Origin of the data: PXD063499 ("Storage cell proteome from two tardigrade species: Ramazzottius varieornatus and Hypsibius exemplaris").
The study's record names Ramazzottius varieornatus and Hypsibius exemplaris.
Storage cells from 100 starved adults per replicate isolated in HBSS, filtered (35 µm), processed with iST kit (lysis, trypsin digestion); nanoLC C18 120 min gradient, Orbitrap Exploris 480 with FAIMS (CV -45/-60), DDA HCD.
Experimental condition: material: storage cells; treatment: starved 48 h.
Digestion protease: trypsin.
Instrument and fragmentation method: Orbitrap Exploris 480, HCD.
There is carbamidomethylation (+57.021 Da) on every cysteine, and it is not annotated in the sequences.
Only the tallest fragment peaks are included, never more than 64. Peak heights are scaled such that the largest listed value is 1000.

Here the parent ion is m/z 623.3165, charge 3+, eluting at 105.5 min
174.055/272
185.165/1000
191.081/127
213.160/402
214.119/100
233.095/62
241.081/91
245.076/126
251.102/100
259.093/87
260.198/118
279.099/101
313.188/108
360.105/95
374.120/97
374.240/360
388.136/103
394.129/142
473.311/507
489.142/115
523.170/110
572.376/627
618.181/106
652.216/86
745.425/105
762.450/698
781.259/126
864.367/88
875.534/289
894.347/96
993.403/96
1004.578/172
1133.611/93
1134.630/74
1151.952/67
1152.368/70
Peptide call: VIYDDEEEIW(+3.99)VVNLK
Match probability: 90%
Mods: oxidation to kynurenine on W10
Calculated mass: 1866.9251 Da
Precursor mass error: +1.4 ppm
Backbone bonds with an ion: 9 of 14
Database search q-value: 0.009
From protein: Vitellogenin domain-containing protein (RvY_01091-1, A0A1D1UL60)
Organism: Ramazzottius varieornatus
Neutral mass: 1866.928 Da
Stretches of unproven order: V1-I2, Y3-E6, L14-K15
Identified fragments: y2 = 260.198; y3 = 374.240; y4 = 473.311; y5 = 572.376; y6 = 762.450; y7 = 875.534; y8 = 1004.578; y9 = 1133.611; b2 = 213.160; b7 = 864.367; b8 = 993.403; y6-NH3 = 745.425; a2 = 185.165; internal-VN = 214.119; internal-EE-H2O = 241.081; internal-DE = 245.076; internal-YD-CO = 251.102; internal-EE = 259.093; internal-YD = 279.099; internal-VVN = 313.188; internal-DDE = 360.105; internal-DEE = 374.120; internal-EEE = 388.136; internal-YDDE = 523.170